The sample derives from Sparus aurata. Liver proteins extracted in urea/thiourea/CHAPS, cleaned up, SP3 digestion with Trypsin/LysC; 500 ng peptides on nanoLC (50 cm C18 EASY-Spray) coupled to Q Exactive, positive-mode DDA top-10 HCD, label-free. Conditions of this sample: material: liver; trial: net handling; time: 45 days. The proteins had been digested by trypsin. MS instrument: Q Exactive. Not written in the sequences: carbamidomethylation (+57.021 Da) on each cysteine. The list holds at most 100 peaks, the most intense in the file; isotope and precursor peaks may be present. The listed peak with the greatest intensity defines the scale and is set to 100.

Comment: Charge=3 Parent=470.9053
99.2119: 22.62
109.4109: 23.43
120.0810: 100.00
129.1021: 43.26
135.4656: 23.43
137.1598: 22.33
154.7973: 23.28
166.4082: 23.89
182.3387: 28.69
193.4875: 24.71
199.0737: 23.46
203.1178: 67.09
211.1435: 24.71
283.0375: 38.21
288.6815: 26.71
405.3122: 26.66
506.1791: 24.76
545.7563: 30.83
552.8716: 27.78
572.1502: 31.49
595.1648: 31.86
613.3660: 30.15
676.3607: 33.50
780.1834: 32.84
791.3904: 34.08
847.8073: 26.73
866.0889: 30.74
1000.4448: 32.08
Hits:
1. LISQAYDGASVMR [probable, 90%]
Monoisotopic mass: 1409.6973 Da
Matched intensity: 15%
Cleavages seen: 3 of 12
Species: Sparus aurata
Interpreted peaks: 203.1178: y3^2 | 676.3607: b6 | 791.3904: b7